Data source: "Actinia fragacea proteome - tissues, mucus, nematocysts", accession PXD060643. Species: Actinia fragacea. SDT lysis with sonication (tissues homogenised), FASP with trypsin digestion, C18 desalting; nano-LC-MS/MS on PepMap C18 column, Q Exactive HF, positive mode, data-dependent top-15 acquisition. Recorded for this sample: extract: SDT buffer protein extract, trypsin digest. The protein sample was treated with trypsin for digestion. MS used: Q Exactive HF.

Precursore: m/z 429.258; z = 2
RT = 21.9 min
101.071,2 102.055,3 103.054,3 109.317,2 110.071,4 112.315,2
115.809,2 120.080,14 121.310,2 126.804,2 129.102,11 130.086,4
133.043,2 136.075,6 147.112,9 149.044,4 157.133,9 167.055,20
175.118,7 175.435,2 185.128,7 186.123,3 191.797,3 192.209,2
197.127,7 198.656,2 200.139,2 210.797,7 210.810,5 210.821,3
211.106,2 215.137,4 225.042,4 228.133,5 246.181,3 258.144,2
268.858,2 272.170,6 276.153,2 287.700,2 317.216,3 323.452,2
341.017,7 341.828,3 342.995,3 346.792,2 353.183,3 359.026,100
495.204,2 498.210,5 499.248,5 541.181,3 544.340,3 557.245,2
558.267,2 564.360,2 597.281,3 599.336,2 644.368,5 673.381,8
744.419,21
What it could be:
* IAENLAVK	0.99
Modifications: none; Explained intensity: 22%; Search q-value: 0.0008; From protein: Isocitrate dehydrogenase [NADP] (LOC116307767, A0A6P8J1Y7); Stretches of unproven order: N4-L5
Fragment assignments: y7 = 744.419; y1-H2O = 129.102; a2 = 157.133; y1 = 147.112; y6 = 673.381; b2 = 185.128; y1-NH3 = 130.086; y3 = 317.216; imm. E = 102.055; y5 = 544.340; y2 = 246.181